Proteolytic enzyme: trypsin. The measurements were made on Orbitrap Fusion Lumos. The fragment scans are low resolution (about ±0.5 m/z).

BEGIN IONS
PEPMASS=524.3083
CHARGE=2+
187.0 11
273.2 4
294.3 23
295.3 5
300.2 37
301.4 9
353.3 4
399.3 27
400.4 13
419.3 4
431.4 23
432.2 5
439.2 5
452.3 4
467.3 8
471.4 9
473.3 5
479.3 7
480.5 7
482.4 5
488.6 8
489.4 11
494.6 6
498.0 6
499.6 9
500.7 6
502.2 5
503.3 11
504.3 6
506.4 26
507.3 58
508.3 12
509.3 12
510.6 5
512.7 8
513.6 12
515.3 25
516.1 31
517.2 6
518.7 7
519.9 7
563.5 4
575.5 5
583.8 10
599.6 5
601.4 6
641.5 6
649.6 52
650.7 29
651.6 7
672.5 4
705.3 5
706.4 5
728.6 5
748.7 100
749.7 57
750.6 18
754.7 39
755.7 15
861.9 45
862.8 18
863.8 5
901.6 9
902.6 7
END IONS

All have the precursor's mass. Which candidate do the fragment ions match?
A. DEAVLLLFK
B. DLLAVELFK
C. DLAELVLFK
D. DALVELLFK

Option D.

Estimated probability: 99%
Interpreted peaks:
187.0  b2
294.3  y2
300.2  b3
399.3  b4
431.4  y7++
515.3  parent-H2O++
641.5  b6
649.6  y5
650.7  y5 M+1
748.7  y6
749.7  y6 M+1
754.7  b7
755.7  b7 M+1
861.9  y7
862.8  y7 M+1
901.6  b8